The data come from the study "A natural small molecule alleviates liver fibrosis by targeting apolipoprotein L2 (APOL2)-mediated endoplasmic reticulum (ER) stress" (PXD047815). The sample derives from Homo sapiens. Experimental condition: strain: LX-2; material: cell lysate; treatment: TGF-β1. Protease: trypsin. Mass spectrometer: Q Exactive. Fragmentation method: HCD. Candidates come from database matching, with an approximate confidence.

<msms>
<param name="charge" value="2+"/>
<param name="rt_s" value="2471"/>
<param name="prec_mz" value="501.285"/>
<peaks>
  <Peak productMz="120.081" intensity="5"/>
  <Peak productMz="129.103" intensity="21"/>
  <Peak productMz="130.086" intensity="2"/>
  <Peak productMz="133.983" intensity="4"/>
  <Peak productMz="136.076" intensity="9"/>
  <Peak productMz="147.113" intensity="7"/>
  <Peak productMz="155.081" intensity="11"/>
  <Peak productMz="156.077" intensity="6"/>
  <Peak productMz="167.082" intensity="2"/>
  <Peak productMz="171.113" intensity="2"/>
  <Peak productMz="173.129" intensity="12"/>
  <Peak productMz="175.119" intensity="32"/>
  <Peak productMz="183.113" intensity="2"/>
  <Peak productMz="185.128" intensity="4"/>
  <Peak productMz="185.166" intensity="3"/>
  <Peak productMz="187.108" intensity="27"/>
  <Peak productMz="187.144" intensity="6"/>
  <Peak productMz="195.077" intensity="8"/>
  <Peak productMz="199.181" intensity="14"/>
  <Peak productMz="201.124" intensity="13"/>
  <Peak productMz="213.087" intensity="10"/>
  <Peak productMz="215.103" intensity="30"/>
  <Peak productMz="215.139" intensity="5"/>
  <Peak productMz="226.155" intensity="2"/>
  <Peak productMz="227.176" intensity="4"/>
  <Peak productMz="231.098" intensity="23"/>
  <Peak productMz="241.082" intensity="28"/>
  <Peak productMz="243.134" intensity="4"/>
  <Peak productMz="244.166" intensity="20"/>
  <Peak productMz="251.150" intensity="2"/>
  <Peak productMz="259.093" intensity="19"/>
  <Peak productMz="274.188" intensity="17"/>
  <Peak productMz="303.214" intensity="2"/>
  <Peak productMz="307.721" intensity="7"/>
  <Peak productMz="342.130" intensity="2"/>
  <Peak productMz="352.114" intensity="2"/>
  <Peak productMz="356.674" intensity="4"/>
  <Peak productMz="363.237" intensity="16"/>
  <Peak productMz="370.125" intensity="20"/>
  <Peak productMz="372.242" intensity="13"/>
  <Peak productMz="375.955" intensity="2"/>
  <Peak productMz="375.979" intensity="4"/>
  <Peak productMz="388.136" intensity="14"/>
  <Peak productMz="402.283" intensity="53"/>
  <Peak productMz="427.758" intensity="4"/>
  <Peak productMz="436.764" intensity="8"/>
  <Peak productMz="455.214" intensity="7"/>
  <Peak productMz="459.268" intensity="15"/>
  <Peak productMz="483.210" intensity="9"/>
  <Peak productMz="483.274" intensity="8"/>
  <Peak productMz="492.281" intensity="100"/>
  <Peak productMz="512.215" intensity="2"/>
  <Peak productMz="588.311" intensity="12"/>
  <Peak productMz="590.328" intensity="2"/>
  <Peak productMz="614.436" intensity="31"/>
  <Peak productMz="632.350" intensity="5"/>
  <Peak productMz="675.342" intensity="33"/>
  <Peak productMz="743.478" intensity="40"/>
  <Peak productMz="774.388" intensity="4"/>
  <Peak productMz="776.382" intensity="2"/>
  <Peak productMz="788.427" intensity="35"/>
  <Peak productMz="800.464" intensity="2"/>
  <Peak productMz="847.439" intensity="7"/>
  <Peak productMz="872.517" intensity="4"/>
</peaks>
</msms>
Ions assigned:
ion	m/z
y1 +R	175.119
y2 +V	274.188
y3 +K	402.283
y5 +LV	614.436
y5²⁺	307.721
y6 +E	743.478
y6²⁺	372.242
y7 +E	872.517
y7²⁺	436.764
b2 +EE	259.093
b3 +E	388.136
y6-H2O²⁺	363.237
y7-H2O²⁺	427.758
b2-H2O	241.082
b3-H2O	370.125
b4-H2O	483.210
a2	231.098
precursor-H2O²⁺	492.281
int EL-CO	215.139
int EL	243.134
Possible peptides:
* EEELVKVR - almost certain, 99%
Modifications: none; Protein: Myosin-9 (MYH9, P35579); Location: 851-858; Order not shown by the fragments: L4-V5